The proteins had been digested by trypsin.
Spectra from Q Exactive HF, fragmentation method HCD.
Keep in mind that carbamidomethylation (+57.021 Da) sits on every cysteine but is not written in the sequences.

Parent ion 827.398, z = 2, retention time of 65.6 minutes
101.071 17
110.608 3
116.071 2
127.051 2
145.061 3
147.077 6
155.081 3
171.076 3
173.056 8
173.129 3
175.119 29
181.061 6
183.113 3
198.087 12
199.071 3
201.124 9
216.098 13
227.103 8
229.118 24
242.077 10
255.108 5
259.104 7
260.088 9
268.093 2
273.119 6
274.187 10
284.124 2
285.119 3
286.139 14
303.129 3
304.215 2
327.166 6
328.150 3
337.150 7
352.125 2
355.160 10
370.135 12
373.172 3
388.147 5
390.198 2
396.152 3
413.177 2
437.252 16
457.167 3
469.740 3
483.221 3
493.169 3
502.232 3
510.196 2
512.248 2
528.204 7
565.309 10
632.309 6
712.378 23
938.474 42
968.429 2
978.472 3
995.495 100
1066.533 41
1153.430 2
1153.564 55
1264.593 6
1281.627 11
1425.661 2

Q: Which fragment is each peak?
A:
101.071 immonium Q
127.051 GS-H2O internal
145.061 GS internal
155.081 GP internal
173.056 DG internal
175.119 y1
198.087 SQ-H2O internal
201.124 a2
216.098 SQ internal
227.103 PE internal
229.118 b2
242.077 DGS-H2O internal
255.108 GSQ-H2O internal
260.088 DGS internal
273.119 GSQ internal
274.187 y2
284.124 GPE internal
285.119 SQS-H2O internal
286.139 b3
303.129 SQS internal
355.160 b4-H2O
373.172 b4
388.147 DGSQ internal
437.252 y3
469.740 y7 2+
483.221 b5-H2O
502.232 PEFQ internal
565.309 y4
632.309 y11-H2O 2+
712.378 y5
938.474 y7
978.472 y8-NH3
995.495 y8
1066.533 y9
1153.564 y10
1264.593 y11-NH3
1281.627 y11

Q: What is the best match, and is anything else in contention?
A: {"IDGSQSAGPEFQYVR": "99%"}

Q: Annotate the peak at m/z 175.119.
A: m/z 175.119 is labelled y1, which refers to the last residue (R), charge 1+.